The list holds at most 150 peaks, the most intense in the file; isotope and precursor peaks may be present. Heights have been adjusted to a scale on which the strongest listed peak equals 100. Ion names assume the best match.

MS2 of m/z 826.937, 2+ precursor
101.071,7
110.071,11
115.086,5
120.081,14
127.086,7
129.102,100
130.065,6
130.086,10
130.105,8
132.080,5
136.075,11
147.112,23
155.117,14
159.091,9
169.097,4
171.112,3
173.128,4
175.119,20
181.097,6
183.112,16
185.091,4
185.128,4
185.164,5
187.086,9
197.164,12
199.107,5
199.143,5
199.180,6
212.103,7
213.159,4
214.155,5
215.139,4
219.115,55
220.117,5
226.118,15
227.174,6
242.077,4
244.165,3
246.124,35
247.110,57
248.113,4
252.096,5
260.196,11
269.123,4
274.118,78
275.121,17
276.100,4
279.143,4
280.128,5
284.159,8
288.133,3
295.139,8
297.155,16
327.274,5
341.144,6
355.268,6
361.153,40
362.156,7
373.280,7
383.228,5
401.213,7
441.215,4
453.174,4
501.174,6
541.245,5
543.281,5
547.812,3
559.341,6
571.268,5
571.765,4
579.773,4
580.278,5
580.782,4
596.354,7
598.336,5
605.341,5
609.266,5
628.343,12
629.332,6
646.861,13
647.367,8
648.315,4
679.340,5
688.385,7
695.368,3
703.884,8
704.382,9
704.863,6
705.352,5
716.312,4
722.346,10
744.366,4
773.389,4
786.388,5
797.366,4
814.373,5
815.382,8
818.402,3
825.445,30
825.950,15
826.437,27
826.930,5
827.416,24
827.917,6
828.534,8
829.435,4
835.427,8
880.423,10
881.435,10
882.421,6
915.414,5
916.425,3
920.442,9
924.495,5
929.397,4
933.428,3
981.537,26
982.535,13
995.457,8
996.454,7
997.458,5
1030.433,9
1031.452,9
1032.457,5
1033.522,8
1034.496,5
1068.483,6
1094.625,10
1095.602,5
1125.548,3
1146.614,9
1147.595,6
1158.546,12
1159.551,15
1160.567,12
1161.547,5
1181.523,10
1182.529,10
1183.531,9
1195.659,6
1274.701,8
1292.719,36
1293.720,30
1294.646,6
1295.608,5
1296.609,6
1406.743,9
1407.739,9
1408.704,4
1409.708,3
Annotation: 110.07 immonium H | 129.10 y1-H2O | 130.09 y1-NH3 | 130.11 y1-H2O 13C | 147.11 y1 | 183.11 b2-CH4SO | 219.12 a2 | 220.12 a2 13C | 247.11 b2 | 248.11 b2 13C | 260.20 y2 | 297.16 b3-CH4SO | 355.27 y3-H2O | 361.15 b3 | 362.16 b3 13C | 373.28 y3 | 453.17 internal HEAD | 541.25 b5-H2O | 547.81 y10^2 | 559.34 y5 | 598.34 y11^2 | 605.34 internal PTLGVH | 646.86 y12^2 | 647.37 y12^2 13C | 688.39 y6 | 695.37 y13-NH3^2 | 703.88 y13^2 | 704.38 y13^2 13C | 826.93 prec^2 | 981.54 y9 | 982.54 y9 13C | 1094.63 y10 | 1195.66 y11 | 1274.70 y12-H2O | 1292.72 y12 | 1293.72 y12 13C
Peptide: M(ox)VNPTLGVHEADLLK (99%)
PTMs: oxidation on M1; Chemical formula: C72H121N19O23S; Explained intensity: 39%; Bonds covered: 10 of 14; Organism: Homo sapiens; Order taken from the database: M1-V2, G7-H9, A11-D12

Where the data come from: Derived from Homo sapiens. Acquired with HCD fragmentation.